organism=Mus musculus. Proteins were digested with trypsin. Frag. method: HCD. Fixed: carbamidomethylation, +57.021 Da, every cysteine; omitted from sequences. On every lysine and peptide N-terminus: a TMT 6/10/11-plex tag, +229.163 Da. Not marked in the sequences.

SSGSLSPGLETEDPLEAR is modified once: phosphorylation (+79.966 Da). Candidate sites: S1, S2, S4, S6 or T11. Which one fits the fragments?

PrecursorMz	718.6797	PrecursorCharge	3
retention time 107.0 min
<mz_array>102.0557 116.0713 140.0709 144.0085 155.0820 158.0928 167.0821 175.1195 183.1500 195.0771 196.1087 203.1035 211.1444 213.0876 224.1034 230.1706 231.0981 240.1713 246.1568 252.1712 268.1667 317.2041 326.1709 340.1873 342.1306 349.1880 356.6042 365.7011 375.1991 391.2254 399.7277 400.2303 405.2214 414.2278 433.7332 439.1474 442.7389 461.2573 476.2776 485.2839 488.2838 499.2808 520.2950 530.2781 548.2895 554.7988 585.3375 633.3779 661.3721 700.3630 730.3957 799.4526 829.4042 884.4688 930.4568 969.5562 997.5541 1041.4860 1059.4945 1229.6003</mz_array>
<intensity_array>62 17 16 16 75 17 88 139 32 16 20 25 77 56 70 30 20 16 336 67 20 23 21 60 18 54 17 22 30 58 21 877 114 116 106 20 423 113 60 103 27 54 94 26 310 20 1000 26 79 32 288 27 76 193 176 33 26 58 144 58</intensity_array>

There is a fit between b4+ at 548.2895 and b5+ at 661.3721 and S6, and none between b4+ at 548.2895 and b5+ at 661.3721 and S4. Evidence: b3+ at 461.2573, b4+ at 548.2895 and b5+ at 661.3721. Fits S6. Does not fit S2. Evidence: b3+ at 461.2573, b4+ at 548.2895 and b5+ at 661.3721. Fits S6. Does not fit S1. Site: S6. Peptide: SSGSLS[+79.9663]PGLETEDPLEAR.

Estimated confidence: near certain
Ion assignments: 175.1195 y1+, 246.1568 y2+, 375.1991 y3+, 488.2838 y4+, 585.3375 y5+, 700.3630 y6+, 829.4042 y7+, 930.4568 y8+, 1059.4945 y9+, 1229.6003 y11+, 317.2041 b1+, 461.2573 b3+, 548.2895 b4+, 661.3721 b5+, 158.0928 y1-NH3+, 1041.4860 y9-H2O+, 530.2781 b4-H2O+, 730.3957 b6-H3PO4+, 884.4688 b8-H3PO4+, 997.5541 b9-H3PO4+, 520.2950 a4+, 633.3779 a5+, 155.0820 int. PG, 183.1500 int. PL-CO, 203.1035 int. ET-CO, 211.1444 int. PL, 213.0876 int. DP, 231.0981 int. ET, 268.1667 int. PGL, 326.1709 int. DPL, 340.1873 int. PLE, 342.1306 int. EDP, 102.0557 E immonium, 230.1706 whole tag